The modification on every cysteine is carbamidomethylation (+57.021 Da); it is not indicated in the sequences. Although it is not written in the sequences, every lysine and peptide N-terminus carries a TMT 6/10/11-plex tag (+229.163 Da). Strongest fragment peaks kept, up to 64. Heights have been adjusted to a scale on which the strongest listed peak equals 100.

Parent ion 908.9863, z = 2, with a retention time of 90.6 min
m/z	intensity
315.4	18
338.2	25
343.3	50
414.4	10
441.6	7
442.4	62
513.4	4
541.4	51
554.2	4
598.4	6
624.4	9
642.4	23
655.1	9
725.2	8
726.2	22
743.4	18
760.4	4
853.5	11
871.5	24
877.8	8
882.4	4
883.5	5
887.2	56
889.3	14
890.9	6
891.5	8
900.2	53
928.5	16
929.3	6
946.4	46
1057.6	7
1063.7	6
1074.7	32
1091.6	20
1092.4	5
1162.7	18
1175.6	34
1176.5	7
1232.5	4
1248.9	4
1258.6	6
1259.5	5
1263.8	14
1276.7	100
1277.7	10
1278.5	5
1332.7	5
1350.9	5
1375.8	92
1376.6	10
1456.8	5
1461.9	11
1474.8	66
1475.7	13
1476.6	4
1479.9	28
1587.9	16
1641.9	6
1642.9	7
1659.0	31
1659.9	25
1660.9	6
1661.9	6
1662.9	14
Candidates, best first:
1. LVVTTQGYATSEYR, probability 99%
PTMs: only the fixed ones | Formula: C78[13C]4H130N19[15N]O26 | Theoretical neutral mass: 1815.9570 Da | Backbone bonds with an ion: 13 of 13 | From protein: CUB domain-containing protein (PAPYR_1095, A0ABQ8UVL7) | Protein's organism: Paratrimastix pyriformis | Order not fixed by the main ion series: none
Fragment matches: 315.4 a1, 338.2 y2, 343.3 b1, 414.4 a2, 442.4 b2, 513.4 a3, 541.4 b3, 554.2 y4, 624.4 b4-H2O, 642.4 b4, 655.1 y5, 726.2 y6, 743.4 b5, 853.5 b6-H2O, 871.5 b6, 889.3 y7, 900.2 precursor-H2O^2, 928.5 b7, 929.3 b7 13C, 946.4 y8, 1057.6 y9-NH3, 1063.7 a8, 1074.7 y9, 1091.6 b8, 1092.4 b8 13C, 1162.7 b9, 1175.6 y10, 1176.5 y10 13C, 1258.6 y11-H2O, 1263.8 b10, 1276.7 y11, 1277.7 y11 13C, 1332.7 b11-H2O, 1350.9 b11, 1375.8 y12, 1376.6 y12 13C, 1456.8 y13-H2O, 1461.9 b12-H2O, 1474.8 y13, 1475.7 y13 13C, 1479.9 b12, 1642.9 b13

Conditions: Sample source (organism): Paratrimastix pyriformis. Conditions of this sample: material: cells; tmt channels: differential centrifugation subcellular fractions (LOPIT). Proteolysis: trypsin. How were the spectra acquired? On Orbitrap Fusion, using CID. Fragment masses are of low resolution, good to about 0.5 m/z.